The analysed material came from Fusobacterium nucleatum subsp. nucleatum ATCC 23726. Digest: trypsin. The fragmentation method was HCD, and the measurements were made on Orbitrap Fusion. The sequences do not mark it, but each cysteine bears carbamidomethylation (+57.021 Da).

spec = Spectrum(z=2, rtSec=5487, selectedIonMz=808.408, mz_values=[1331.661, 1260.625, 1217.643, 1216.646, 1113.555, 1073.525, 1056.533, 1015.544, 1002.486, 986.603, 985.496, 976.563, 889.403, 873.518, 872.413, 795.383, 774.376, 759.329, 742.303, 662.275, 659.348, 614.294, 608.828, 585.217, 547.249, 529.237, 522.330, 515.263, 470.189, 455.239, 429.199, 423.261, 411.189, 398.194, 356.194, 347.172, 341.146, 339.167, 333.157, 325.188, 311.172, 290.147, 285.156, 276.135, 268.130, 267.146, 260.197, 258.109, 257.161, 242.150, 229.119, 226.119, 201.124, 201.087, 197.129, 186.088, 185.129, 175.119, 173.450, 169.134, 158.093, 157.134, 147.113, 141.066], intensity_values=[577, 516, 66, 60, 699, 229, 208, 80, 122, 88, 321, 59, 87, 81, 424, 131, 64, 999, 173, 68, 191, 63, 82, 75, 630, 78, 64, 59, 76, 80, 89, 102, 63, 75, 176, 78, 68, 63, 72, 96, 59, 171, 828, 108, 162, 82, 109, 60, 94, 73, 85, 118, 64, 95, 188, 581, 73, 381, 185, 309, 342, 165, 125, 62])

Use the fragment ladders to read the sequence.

Precursor (2+) at m/z 808.408: neutral mass 1614.801 Da.

From the C-terminus, the y series, with water plus one proton (19.018) as its origin:
y1 175.119: +156.101 = R
y2 290.147: +115.028 = D
y4 547.249: +257.102 = perhaps A + W, or C(+57.02) + P, or E + Q (order unknown)
y5 662.275: +115.026 = D
y6 759.329: +97.054 = P
y7 872.413: +113.084 = L/I
y8 985.496: +113.083 = L/I
y9 1056.533: +71.037 = A
y10 1113.555: +57.022 = G
y11 1260.625: +147.070 = F
y12 1331.661: +71.036 = A
What is left from the last y ion to MH+: 284.15 = perhaps Q + R (order unknown)

b series, N-terminal end first, starting from the mass of a proton (1.007):
b2 186.088: +185.081 = perhaps A + N, or G + Q (order unknown)
b3 285.156: +99.068 = V
b4 356.194: +71.038 = A

The steps fix <gap 185.081>VAFGALLPD<gap 257.102>DR, where a mass stands for residues that they leave open. Leu and Ile weigh the same, so both are written L.

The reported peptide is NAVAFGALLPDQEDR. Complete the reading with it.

- NA: calculated 185.080, observed 185.081
- QE: calculated 257.101, observed 257.102
Peptide mass: 1614.800 Da (calculated).

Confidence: very high
Peaks accounted for: 157.134 int AL-CO, 158.093 a2, 175.119 y1, 185.129 int AL, 186.088 b2, 242.150 int AVA, 257.161 a3, 258.109 int QE, 267.146 b3-H2O, 268.130 b3-NH3, 276.135 int AFG, 285.156 b3, 290.147 y2, 339.167 b4-NH3, 341.146 int PDQ, 347.172 int AFGA, 356.194 b4, 470.189 int PDQE, 529.237 y4-H2O, 547.249 y4, 585.217 int PDQED, 614.294 b7-NH3, 662.275 y5, 742.303 y6-NH3, 759.329 y6, 872.413 y7, 985.496 y8, 1056.533 y9, 1113.555 y10, 1260.625 y11, 1331.661 y12